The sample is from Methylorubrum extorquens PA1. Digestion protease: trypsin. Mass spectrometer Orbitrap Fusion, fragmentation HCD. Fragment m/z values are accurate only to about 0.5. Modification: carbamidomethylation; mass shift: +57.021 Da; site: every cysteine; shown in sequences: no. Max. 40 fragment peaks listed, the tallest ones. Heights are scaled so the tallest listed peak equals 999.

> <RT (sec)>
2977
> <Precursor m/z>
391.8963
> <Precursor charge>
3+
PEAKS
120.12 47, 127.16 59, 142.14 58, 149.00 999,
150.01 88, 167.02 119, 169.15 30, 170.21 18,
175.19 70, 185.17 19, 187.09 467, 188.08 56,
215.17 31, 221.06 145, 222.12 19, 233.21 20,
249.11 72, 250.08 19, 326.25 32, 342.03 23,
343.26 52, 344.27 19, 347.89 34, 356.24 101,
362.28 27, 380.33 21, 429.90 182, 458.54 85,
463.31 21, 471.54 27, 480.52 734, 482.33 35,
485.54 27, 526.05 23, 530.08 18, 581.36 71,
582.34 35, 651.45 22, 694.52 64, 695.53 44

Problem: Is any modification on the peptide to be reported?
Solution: No, none.

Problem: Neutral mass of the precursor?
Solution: It comes to 1172.667 Da, via (m/z − 1.00728) × 3.

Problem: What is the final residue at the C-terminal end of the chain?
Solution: Arginine, i.e. R.

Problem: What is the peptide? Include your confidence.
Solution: DVTFLVRPAR - firm, 99%

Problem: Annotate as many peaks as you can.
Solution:
- y8²⁺, 480.52
- a2, 187.09
- y7²⁺, 429.90
- y6²⁺, 356.24
- y1, 175.19
- y3, 343.26
- immonium F, 120.12
- y4-NH3, 482.33
- y3-NH3, 326.25
- b2, 215.17
- b4, 463.31

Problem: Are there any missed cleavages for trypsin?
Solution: Missed sites: 0.

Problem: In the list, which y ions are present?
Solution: y1, y3, y6, y7 and y8.

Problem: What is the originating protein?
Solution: 2-dehydropantoate 2-reductase (TK0001_2835, A0A2N9APZ3), residues 25 to 34 (not unique: other genes encoding it, 2).

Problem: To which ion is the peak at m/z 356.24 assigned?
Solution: m/z 356.24, ion y6²⁺, the last 6 residues (LVRPAR), charge 2+.